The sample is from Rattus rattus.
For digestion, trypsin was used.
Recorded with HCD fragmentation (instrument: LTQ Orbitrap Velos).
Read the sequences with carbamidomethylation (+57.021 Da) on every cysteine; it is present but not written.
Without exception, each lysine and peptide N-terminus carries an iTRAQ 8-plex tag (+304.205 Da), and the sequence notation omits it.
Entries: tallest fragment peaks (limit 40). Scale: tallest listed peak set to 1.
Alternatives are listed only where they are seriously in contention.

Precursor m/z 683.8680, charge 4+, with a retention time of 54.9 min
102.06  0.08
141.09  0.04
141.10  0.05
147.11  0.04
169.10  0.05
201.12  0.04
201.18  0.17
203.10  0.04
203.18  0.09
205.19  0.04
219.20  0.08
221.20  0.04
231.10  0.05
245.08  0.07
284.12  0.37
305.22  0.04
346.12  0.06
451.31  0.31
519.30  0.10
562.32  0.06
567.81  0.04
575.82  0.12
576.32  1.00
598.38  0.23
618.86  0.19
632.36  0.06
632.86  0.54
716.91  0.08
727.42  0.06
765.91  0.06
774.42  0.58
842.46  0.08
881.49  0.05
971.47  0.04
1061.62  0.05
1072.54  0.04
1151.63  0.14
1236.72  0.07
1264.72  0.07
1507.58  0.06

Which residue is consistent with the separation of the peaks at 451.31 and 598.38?
The gap is 147.07, which matches phenylalanine (F), residue mass 147.07.

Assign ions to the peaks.
451.31 = y1 +K | 598.38 = y2 +F | 727.42 = y3 +E | 842.46 = y4 +D | 971.47 = y5 +E | 1072.54 = y6 +T | 881.49 = b4 | 519.30 = b6²⁺ +VG | 1151.63 = b7 +N | 576.32 = b7²⁺ | 1264.72 = b8 +L | 632.86 = b8²⁺ | 716.91 = b10²⁺ +PA | 774.42 = b11²⁺ +D | 567.81 = b7-NH3²⁺ | 765.91 = b11-NH3²⁺ | 1236.72 = a8 | 141.10 = internal PA-CO | 169.10 = internal PA | 203.10 = internal TE-CO | 231.10 = internal TE | 245.08 = internal ED | 284.12 = internal PAD | 346.12 = internal TED | 102.06 = immonium E | 305.22 = cleaved tag

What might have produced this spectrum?
CRLFVGNLPADITEDEFK
Reliability: 99%

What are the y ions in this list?
y1, y2, y3, y4, y5 and y6.

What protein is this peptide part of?
Splicing factor proline and glutamine rich (Sfpq, A0ABZ3NND6, Rattus norvegicus), residues 310 to 327.